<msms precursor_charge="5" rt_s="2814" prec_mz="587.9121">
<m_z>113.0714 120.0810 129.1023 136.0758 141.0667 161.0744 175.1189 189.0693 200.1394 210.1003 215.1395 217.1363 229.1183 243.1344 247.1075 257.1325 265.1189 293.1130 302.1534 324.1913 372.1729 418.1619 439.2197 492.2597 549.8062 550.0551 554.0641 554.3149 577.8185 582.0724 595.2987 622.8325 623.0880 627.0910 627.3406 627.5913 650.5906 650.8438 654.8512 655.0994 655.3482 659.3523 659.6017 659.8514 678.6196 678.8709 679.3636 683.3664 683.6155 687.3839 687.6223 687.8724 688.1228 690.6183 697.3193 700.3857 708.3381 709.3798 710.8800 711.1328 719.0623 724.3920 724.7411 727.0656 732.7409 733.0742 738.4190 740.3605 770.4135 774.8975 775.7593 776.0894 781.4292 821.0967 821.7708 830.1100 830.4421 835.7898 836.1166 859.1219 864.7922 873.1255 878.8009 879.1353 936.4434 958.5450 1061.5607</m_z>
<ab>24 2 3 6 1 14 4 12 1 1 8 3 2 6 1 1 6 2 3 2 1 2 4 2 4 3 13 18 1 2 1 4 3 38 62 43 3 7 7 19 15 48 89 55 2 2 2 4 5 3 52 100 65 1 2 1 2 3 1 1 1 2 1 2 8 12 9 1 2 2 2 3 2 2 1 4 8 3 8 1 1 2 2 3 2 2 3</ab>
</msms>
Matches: {"GMLEYEPAKRFSIRQIRQHSWFR": 0.90}
Molecular formula: C133H203N41O33S | Precursor mass error: +1.8 ppm | Bonds covered: 7 of 22 | Taxon: Homo sapiens
Labelled peaks:
175.1189	y1
595.2987	y4
738.4190	y17+++
781.4292	y18+++
835.7898	y19+++
878.8009	y20+++
189.0693	b2
302.1534	b3
161.0744	a2
120.0810	F immonium
136.0758	Y immonium
836.1166	y19+++ 13C
879.1353	y20+++ 13C

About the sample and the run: The sample was sourced from Homo sapiens. Enzyme used for proteolysis: trypsin. The fragments were produced by HCD.